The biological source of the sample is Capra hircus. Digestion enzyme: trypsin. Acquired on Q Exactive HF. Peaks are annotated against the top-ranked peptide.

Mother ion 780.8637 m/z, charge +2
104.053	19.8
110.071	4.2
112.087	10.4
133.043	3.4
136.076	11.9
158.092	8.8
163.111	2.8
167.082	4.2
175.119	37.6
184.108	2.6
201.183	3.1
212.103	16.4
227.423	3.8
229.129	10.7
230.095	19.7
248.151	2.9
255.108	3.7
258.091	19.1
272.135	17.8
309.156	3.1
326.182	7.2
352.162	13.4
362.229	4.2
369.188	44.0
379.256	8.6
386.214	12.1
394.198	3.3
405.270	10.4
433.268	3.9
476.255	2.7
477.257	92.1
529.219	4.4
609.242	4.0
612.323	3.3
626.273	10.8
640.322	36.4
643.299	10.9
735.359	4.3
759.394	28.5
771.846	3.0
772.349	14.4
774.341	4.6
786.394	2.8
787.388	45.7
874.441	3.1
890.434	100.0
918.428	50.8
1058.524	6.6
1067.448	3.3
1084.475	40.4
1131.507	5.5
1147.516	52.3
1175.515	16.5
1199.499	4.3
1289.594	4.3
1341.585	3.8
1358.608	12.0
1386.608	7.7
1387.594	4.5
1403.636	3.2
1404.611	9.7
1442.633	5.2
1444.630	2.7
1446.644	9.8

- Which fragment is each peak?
  175.119: y1
386.214: y3
643.299: y5
774.341: y6
1084.475: y8
477.257: b1
640.322: b2
787.388: b3
918.428: b4
1175.515: b6
1386.608: b8
158.092: y1-17
272.135: y2-17
369.188: y3-17
529.219: y4-17
626.273: y5-17
1067.448: y8-17
612.323: a2
759.394: a3
890.434: a4
1147.516: a6
1358.608: a8
771.846: precursor-18^2
772.349: precursor-17^2
184.108: PN-28 internal
212.103: PN internal
230.095: PC(+57.02)-28 internal
258.091: PC(+57.02) internal
104.053: imm M
112.087: imm R-17
133.043: imm C(cam)
136.076: imm Y

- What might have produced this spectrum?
  1. (+304.21)-D(+57.02)YFMPC(+57.02)PNR, 90%

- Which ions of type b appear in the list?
  b1, b2, b3, b4, b6 and b8.

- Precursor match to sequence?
  By calculation the m/z is 780.8657, which means an error of -2.5 ppm.

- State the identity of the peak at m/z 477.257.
  m/z: 477.257 | Ion: b1 | Description: the first residue (D), charge 1+

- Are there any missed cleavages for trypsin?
  None.